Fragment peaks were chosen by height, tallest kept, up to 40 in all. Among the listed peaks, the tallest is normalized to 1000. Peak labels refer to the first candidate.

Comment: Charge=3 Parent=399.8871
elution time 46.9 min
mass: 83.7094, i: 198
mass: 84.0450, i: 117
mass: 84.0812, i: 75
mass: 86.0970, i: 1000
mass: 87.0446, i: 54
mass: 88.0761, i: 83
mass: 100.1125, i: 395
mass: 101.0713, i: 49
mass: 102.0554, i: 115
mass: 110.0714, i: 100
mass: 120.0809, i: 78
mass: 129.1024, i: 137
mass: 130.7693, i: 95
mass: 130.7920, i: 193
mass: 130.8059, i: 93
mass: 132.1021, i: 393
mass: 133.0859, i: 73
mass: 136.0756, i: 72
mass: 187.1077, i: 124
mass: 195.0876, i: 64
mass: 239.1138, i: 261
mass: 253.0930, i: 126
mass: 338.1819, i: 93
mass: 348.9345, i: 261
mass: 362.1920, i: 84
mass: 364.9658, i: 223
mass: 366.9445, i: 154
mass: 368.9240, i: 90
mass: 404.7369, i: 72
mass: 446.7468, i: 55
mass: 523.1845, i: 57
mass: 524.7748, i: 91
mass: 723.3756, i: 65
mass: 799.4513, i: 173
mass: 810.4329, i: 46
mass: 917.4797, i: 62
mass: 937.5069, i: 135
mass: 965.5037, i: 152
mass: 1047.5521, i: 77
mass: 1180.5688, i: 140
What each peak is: 132.1021 y1, 362.1920 y3, 239.1138 b2, 338.1819 b3, 723.3756 b6, 965.5037 b8, 524.7748 b9-H2O^2, 937.5069 a8, 84.0450 immonium E-H2O, 84.0812 immonium K-NH3, 86.0970 immonium L/I, 101.0713 immonium Q, 102.0554 immonium E, 110.0714 immonium H
Interpretation: THVKEQLETL
Chance of being right: 0.99
Lower-ranked matches: none found
PTMs: none
Precursor mass error: -0.5 ppm
Intensity explained: 46%
Cleavages seen: 6 of 9
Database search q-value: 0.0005

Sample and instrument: Species: Homo sapiens. Recorded for this sample: material: lung tumor tissue; clinical group: non-small cell lung carcinoma; extract: MHC class I immunoprecipitation (W6/32), eluted peptides. Measurement was carried out with no protease digestion. Instrument: orbitrap.